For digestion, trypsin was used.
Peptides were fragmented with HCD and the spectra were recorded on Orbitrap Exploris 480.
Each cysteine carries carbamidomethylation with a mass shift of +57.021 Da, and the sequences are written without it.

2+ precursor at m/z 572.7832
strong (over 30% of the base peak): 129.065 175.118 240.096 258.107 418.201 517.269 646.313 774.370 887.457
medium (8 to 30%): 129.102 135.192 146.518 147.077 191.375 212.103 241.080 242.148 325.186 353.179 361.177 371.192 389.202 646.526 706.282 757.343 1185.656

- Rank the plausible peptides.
  EQIQEVGADR - 0.99

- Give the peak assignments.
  {"y1+": 175.12, "y3+": 361.18, "y4+": 418.20, "y5+": 517.27, "y6+": 646.31, "y7+": 774.37, "y8+": 887.46, "b2+": 258.11, "b3+": 371.19, "y7-NH3+": 757.34, "b2-H2O+": 240.10, "b2-NH3+": 241.08, "b3-H2O+": 353.18, "int GA": 129.07, "int QI": 242.15}

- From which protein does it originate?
  Small ribosomal subunit protein uS14m (mrps-14, P49391), residues 113 to 122.

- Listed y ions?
  y1, y3, y4, y5, y6, y7 and y8.

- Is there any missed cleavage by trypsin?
  No.